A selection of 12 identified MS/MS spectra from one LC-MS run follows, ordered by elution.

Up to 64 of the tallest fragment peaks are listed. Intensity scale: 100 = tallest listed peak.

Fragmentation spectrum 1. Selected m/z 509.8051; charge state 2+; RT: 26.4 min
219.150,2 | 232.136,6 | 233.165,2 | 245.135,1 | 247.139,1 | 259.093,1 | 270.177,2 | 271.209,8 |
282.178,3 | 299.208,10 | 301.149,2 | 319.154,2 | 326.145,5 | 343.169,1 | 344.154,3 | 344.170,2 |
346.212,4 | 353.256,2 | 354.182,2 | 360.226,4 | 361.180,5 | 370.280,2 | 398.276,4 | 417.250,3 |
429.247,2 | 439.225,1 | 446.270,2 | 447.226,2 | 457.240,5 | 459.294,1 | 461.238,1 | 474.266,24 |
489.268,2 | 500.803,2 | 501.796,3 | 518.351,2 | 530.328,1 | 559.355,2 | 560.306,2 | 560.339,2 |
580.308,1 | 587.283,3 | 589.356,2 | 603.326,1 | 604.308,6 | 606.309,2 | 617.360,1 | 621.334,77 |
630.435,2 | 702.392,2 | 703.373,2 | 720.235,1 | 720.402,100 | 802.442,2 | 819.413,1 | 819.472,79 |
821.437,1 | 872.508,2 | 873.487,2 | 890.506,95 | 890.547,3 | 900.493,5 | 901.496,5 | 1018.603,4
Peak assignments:
- 232.136: y2
- 361.180: y3
- 474.266: y4
- 621.334: y5
- 720.402: y6
- 819.472: y7
- 890.506: y8
- 299.208: b3
- 398.276: b4
- 343.169: y3-H2O
- 344.154: y3-NH3
- 457.240: y4-NH3
- 603.326: y5-H2O
- 604.308: y5-NH3
- 702.392: y6-H2O
- 703.373: y6-NH3
- 802.442: y7-NH3
- 872.508: y8-H2O
- 873.487: y8-NH3
- 282.178: b3-NH3
- 271.209: a3
- 370.280: a4
- 500.803: precursor-H2O²⁺
- 1018.603: precursor
- 346.212: int VVF
- 360.226: int VFL
- 417.250: int AVVF
- 447.226: int FLEG
- 459.294: int VVFL
- 489.268: int VFLE
Match: KAVVFLEGR
How sure: 0.99
Also possible: none in contention
Share of listed intensity explained: 87%

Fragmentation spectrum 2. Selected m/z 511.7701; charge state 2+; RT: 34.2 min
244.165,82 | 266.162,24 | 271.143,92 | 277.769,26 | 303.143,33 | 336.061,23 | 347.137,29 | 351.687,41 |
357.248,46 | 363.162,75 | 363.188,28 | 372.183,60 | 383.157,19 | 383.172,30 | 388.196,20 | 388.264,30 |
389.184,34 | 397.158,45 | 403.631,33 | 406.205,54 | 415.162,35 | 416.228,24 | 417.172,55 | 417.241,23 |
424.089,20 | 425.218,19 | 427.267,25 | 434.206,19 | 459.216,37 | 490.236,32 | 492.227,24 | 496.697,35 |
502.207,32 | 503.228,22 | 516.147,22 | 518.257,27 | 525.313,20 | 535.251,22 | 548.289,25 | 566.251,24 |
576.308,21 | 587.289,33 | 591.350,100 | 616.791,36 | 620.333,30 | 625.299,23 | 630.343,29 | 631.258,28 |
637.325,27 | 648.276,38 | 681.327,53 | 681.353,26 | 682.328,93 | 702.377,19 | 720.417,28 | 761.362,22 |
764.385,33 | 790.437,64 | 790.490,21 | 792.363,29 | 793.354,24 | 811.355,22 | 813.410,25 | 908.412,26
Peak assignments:
- 244.165: y2
- 357.248: y3
- 591.350: y5
- 790.437: y7
- 503.228: b5
- 702.377: y6-NH3
- 415.162: b4-NH3
- 648.276: b6-H2O
- 761.362: b7-H2O
Match: MTAQAYIPK
How sure: 0.99
Also possible: none in contention
Share of listed intensity explained: 19%

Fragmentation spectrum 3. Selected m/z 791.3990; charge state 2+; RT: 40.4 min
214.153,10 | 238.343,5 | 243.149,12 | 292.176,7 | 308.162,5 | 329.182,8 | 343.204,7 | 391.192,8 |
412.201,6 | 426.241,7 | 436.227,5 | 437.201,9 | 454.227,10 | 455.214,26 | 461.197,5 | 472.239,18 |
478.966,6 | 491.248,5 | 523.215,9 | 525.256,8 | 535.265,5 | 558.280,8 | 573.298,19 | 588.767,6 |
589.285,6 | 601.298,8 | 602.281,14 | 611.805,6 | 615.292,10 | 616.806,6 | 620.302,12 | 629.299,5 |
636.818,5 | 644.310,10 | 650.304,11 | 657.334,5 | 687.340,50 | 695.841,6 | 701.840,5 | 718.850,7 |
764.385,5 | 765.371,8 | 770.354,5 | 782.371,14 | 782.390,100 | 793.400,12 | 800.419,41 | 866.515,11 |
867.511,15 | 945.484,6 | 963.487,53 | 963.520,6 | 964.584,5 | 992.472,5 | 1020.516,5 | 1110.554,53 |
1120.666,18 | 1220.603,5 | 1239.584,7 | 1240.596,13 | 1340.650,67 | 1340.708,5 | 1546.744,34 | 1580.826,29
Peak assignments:
- 573.298: y5
- 687.340: y6
- 800.419: y7
- 963.487: y8
- 620.302: y10²⁺
- 1340.650: y11
- 472.239: b4
- 782.371: b6
- 945.484: y8-H2O
- 718.850: y12-NH3²⁺
- 454.227: b4-H2O
- 455.214: b4-NH3
- 601.298: b5-H2O
- 602.281: b5-NH3
- 992.472: b8-NH3
- 214.153: a2
- 782.390: precursor-H2O²⁺
- 329.182: int LNT
- 491.248: int LTEF
Match: QLTEFYLNTHSTK
How sure: 0.98
Also possible: none in contention
Share of listed intensity explained: 53%

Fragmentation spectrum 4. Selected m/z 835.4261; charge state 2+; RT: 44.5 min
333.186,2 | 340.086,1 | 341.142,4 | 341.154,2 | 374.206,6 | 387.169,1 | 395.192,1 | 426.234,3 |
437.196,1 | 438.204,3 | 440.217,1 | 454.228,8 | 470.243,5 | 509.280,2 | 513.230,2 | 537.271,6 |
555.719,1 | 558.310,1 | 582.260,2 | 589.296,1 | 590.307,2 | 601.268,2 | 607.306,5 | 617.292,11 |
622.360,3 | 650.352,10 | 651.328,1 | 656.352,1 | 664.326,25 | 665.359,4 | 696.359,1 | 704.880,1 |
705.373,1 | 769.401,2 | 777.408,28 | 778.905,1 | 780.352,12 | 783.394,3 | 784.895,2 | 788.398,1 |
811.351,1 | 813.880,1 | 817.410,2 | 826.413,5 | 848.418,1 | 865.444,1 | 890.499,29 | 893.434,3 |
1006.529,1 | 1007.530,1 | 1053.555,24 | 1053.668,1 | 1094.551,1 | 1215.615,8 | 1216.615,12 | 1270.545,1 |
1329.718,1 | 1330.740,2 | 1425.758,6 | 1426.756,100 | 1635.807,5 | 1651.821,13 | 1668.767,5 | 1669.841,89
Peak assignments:
- 333.186: y3
- 470.243: y4
- 607.306: y5
- 664.326: y6
- 777.408: y7
- 890.499: y8
- 1053.555: y9
- 1216.615: y10
- 1329.718: y11
- 665.359: y11²⁺
- 1426.756: y12
- 341.142: b3
- 454.228: b4
- 617.292: b5
- 780.352: b6
- 893.434: b7
- 1006.529: b8
- 589.296: y5-H2O
- 656.352: y11-H2O²⁺
- 704.880: y12-H2O²⁺
- 705.373: y12-NH3²⁺
- 769.401: y13-H2O²⁺
- 437.196: b4-NH3
- 426.234: a4
- 865.444: a7
- 826.413: precursor-H2O²⁺
- 1669.841: precursor
- 374.206: int PLY
- 440.217: int LYY
- 537.271: int PLYY
- 650.352: int PLYYI
- 1007.530: b8 iso1
Match: NEPLYYIIGHHSAR
How sure: 0.99
Also possible: none in contention
Share of listed intensity explained: 83%

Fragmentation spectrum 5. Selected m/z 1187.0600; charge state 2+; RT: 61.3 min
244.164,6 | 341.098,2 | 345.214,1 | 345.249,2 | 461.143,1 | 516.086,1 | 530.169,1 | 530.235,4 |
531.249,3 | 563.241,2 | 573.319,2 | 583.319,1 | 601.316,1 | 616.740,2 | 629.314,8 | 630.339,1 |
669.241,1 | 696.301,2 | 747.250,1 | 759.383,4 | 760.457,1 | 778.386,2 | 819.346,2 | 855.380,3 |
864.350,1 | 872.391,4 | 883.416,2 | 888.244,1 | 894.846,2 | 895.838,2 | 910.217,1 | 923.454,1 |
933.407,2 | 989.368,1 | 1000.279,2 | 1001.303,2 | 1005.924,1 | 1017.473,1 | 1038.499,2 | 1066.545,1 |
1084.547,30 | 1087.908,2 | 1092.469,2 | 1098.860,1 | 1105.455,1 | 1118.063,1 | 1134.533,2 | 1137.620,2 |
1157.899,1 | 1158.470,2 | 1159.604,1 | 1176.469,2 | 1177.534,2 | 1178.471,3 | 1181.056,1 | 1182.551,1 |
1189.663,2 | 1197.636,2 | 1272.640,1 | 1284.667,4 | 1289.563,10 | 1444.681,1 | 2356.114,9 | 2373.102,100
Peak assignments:
- 244.164: y2
- 345.214: y3
- 573.319: y5
- 759.383: y7
- 1084.547: y10
- 1197.636: y11
- 1284.667: y12
- 1444.681: y13
- 530.235: b5
- 629.314: b6
- 872.391: b8
- 1176.469: b11
- 1289.563: b12
- 1066.545: y10-H2O
- 855.380: b8-NH3
- 1158.470: b11-H2O
- 601.316: a6
- 2373.102: precursor
- 461.143: int NEGC[+57.0215]
Match: TAEEVVNEGC[+57.0215]SIPVEGEDITPK
How sure: 0.90
Also possible: none in contention
Share of listed intensity explained: 70%

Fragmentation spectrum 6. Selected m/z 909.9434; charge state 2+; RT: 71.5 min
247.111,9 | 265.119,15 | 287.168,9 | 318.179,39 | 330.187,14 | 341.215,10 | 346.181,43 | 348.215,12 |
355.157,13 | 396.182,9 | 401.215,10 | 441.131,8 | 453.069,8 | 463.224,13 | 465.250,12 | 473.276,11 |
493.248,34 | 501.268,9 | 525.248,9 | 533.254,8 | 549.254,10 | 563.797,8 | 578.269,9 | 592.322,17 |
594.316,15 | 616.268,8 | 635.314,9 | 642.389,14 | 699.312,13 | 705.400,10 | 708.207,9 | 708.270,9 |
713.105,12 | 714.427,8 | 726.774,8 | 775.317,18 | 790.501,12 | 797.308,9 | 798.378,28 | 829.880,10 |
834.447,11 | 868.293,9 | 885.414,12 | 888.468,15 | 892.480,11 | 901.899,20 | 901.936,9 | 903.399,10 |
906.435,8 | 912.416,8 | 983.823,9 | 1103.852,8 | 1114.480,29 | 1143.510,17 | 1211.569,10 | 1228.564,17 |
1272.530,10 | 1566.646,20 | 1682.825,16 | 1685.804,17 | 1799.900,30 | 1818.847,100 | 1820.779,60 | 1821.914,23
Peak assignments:
- 318.179: y3
- 635.314: y6
- 798.378: y7
- 885.414: y8
- 1114.480: y10
- 247.111: b2
- 346.181: b3
- 493.248: b4
- 592.322: b5
- 705.400: b6
- 465.250: a4
Match: M[+15.9949]VVFVIDNSYSMVGNK
How sure: 0.99
Also possible: none in contention
Share of listed intensity explained: 24%

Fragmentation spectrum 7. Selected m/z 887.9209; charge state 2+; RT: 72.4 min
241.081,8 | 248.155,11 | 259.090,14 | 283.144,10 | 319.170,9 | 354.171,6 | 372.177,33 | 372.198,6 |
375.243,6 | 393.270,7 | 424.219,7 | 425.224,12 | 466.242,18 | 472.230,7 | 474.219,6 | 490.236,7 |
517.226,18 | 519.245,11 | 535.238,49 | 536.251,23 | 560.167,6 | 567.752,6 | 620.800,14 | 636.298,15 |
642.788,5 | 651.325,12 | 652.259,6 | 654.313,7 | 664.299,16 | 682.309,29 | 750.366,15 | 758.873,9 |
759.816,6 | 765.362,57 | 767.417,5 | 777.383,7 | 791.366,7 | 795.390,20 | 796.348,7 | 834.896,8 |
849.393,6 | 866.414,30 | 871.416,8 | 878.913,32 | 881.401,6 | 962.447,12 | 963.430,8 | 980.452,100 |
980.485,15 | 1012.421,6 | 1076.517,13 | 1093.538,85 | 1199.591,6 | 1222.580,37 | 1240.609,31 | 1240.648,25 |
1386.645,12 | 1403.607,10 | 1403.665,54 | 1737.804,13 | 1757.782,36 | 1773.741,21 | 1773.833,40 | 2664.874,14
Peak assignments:
- 319.170: y3
- 466.242: y4
- 651.325: y6
- 765.362: y7
- 866.414: y8
- 980.452: y9
- 1093.538: y10
- 1240.609: y11
- 620.800: y11²⁺
- 1403.665: y12
- 758.873: y13²⁺
- 259.090: b2
- 372.177: b3
- 535.238: b4
- 682.309: b5
- 795.390: b6
- 849.393: y8-NH3
- 962.447: y9-H2O
- 963.430: y9-NH3
- 1076.517: y10-NH3
- 1222.580: y11-H2O
- 1386.645: y12-NH3
- 750.366: y13-NH3²⁺
- 241.081: b2-H2O
- 354.171: b3-H2O
- 517.226: b4-H2O
- 664.299: b5-H2O
- 777.383: b6-H2O
- 654.313: a5
- 878.913: precursor-H2O²⁺
- 424.219: int IYF
Match: EEIYFLNTNNAFSGR
How sure: 0.99
Also possible: none in contention
Share of listed intensity explained: 67%

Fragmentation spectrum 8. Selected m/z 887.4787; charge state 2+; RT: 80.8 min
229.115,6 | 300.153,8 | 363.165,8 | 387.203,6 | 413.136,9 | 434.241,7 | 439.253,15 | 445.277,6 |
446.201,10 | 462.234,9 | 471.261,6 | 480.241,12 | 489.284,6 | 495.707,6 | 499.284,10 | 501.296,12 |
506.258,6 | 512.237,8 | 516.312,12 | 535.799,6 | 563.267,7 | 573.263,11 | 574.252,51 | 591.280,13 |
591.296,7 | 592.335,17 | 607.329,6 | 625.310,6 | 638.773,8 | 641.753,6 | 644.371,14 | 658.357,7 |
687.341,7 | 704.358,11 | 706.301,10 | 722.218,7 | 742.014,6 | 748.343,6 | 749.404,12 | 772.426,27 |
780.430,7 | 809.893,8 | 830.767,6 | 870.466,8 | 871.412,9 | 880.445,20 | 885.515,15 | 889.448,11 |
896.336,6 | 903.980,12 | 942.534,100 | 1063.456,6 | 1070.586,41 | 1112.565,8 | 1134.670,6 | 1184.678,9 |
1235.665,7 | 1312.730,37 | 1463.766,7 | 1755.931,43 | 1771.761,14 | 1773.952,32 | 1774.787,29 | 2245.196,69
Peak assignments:
- 516.312: y4
- 644.371: y5
- 772.426: y6
- 885.515: y7
- 942.534: y8
- 1070.586: y9
- 535.799: y9²⁺
- 592.335: y10²⁺
- 1312.730: y11
- 363.165: b3
- 462.234: b4
- 591.280: b5
- 704.358: b6
- 889.448: b8
- 499.284: y4-NH3
- 573.263: b5-H2O
- 574.252: b5-NH3
- 687.341: b6-NH3
- 1112.565: b10-H2O
- 434.241: a4
- 1773.952: precursor
Match: QSFVELQGLQQLDLR
How sure: 0.99
Also possible: none in contention
Share of listed intensity explained: 49%

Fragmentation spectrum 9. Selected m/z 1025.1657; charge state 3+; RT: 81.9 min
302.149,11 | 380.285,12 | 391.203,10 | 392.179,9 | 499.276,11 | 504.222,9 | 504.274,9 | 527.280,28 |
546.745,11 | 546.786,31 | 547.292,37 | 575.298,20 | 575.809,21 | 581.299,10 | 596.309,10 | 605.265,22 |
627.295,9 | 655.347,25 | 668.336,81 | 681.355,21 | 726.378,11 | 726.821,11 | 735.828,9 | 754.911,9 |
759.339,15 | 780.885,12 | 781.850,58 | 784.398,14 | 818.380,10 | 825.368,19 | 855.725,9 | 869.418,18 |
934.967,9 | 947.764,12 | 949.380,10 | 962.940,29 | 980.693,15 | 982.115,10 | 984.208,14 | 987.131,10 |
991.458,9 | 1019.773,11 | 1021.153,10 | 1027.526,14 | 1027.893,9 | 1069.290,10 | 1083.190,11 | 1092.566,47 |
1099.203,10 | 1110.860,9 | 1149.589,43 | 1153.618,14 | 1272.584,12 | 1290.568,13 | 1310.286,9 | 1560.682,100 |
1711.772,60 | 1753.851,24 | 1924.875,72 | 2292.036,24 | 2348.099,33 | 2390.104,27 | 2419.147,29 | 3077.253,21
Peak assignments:
- 668.336: y6
- 1092.566: y10
- 546.786: y10²⁺
- 1149.589: y11
- 575.298: y11²⁺
- 1753.851: y16
- 2348.099: y21
- 2419.147: y22
- 527.280: b5
- 655.347: b6
- 726.378: b7
- 1711.772: b15
- 1924.875: b17
- 302.149: int PFG
- 547.292: y10²⁺ iso1
Match: VAENLQAGTC[+57.0215]YINNYNVGPVEVPFGGYK
How sure: 0.90
Also possible: none in contention
Share of listed intensity explained: 42%

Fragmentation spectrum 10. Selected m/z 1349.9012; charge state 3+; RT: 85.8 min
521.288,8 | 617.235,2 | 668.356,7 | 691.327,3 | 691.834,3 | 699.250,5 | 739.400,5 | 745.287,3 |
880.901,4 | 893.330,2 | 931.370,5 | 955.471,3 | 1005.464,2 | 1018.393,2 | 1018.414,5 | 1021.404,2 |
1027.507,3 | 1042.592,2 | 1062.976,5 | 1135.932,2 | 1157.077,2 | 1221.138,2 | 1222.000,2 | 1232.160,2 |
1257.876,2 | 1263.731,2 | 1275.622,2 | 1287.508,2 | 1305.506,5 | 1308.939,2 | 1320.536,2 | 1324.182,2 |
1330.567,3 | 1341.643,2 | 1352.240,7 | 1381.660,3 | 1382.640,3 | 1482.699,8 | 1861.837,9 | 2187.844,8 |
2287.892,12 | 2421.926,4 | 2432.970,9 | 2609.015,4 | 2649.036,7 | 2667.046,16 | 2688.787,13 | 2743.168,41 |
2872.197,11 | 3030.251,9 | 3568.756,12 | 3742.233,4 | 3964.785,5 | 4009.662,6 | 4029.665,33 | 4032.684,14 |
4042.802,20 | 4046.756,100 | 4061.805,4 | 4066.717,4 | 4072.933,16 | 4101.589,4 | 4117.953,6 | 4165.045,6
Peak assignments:
- 521.288: y5
- 668.356: y6
- 739.400: y7
- 955.471: y9
- 1381.660: y13
- 691.327: y13²⁺
- 1482.699: y14
- 880.901: y16²⁺
- 1861.837: y17
- 2743.168: y24
- 2872.197: y25
- 3030.251: y27
- 617.235: b6
- 745.287: b7
- 931.370: b8
- 1018.414: b9
- 1305.506: b12
- 2287.892: b20
- 2667.046: b23
- 1287.508: b12-H2O
- 2432.970: b21-H2O
- 2649.036: b23-H2O
- 691.834: y13²⁺ iso1
Match: VC[+57.0215]QDGGQWSGTEPQC[+57.0215]YADFTYDTPEEASEAFSSSLK
How sure: 0.90
Also possible: none in contention
Share of listed intensity explained: 36%

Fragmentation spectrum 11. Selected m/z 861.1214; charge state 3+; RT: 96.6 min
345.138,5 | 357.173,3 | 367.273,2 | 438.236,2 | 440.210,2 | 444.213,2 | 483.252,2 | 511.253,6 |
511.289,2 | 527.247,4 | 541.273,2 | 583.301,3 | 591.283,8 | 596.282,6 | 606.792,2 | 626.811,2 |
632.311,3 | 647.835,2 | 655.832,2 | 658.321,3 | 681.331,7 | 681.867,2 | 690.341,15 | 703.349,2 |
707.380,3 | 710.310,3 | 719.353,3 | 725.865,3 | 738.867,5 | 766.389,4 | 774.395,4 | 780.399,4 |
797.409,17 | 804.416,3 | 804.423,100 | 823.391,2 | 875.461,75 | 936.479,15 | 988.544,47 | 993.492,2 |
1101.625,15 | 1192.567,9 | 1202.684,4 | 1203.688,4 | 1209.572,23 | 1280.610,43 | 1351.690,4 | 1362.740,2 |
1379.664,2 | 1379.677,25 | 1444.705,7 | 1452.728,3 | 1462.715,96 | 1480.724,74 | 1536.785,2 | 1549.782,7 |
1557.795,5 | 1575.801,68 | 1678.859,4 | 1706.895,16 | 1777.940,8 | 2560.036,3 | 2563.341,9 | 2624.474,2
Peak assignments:
- 804.423: y7
- 875.461: y8
- 438.236: y8²⁺
- 988.544: y9
- 1101.625: y10
- 1202.684: y11
- 357.173: b4
- 710.310: b7
- 823.391: b8
- 936.479: b9
- 993.492: b10
- 1209.572: b12
- 1280.610: b13
- 1379.677: b14
- 690.341: b14²⁺
- 1480.724: b15
- 797.409: b16²⁺
- 1706.895: b17
- 1777.940: b18
- 440.210: b5-H2O
- 596.282: b12-H2O²⁺
- 681.331: b14-H2O²⁺
- 1462.715: b15-H2O
- 1575.801: b16-H2O
- 1351.690: a14
- 1452.728: a15
- 345.138: int GSEA
- 511.253: int PLNDA
- 658.321: int PLNDAF
- 1203.688: y11 iso1
Match: DAGLTDHLIGSEAVTLLAPLNDAFK
How sure: 0.99
Also possible: none in contention
Share of listed intensity explained: 85%

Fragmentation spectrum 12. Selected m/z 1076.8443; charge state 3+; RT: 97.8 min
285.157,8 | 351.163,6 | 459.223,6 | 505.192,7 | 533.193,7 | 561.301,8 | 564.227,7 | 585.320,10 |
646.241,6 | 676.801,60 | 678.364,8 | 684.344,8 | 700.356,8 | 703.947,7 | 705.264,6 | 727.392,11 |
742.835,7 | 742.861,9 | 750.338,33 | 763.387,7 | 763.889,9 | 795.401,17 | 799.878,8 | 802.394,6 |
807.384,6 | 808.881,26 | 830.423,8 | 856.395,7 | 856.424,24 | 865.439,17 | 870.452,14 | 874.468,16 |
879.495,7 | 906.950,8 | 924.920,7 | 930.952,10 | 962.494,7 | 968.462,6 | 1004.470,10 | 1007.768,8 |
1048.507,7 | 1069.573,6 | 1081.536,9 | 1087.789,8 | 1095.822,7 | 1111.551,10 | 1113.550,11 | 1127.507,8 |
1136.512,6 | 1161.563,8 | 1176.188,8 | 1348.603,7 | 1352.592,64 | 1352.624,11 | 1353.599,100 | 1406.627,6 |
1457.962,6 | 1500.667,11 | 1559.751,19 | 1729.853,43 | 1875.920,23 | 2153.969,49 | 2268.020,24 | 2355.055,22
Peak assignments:
- 561.301: y5
- 795.401: y7
- 1352.592: y12
- 676.801: y12²⁺
- 750.338: y13²⁺
- 2153.969: y19
- 2268.020: y20
- 2355.055: y21
- 285.157: b3
- 727.392: b7
- 874.468: b8
- 1559.751: b14
- 1729.853: b16
- 1353.599: y12 iso1
Match: NLGLSELFSNPNLC[+57.0215]GIFPEDSESFISDAR
How sure: 0.90
Also possible: none in contention
Share of listed intensity explained: 51%

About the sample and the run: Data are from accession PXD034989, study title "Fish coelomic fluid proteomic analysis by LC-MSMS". Protein digestion was performed with trypsin. Spectra were acquired on timsTOF Pro.